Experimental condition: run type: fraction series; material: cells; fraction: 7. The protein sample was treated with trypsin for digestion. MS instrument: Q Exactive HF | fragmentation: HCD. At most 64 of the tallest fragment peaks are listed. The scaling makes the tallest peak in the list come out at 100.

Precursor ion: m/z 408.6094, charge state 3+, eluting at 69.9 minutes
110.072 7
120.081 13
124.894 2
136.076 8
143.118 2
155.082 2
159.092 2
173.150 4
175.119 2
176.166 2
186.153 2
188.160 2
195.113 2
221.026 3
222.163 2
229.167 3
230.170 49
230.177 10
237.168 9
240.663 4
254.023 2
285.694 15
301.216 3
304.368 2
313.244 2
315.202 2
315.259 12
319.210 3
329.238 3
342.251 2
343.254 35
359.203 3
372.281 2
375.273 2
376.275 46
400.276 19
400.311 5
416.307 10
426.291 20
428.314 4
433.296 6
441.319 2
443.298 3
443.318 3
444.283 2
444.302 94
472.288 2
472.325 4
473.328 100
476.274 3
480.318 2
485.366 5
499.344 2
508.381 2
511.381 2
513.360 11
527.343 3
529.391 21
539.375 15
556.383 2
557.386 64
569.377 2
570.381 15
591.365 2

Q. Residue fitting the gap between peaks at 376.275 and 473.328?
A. The gap is 97.053, which matches proline (P), residue mass 97.053.

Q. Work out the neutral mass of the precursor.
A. Computed: 1222.806 Da. Method: (m/z − 1.00728) × 3.

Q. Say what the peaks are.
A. 376.275 (y1 +K[TMT6plex]), 473.328 (y2 +P), 237.168 (y2²⁺), 570.381 (y3 +P), 285.694 (y3²⁺), 343.254 (b1 +[TMT6plex]-L), 444.302 (b2 +T), 557.386 (b3 +L), 426.291 (b2-H2O), 539.375 (b3-H2O), 315.259 (a1), 416.307 (a2), 529.391 (a3), 195.113 (internal PP), 230.170 (cleaved tag)

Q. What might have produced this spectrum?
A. [TMT6plex]-LTLPPPK[TMT6plex] (confidence 0.95)

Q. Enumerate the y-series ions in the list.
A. y1, y2 and y3.

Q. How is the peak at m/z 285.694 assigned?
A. Ion: y3²⁺. m/z: 285.694. Corresponds to the last 3 residues (PPK), charge 2+.

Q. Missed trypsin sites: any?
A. None.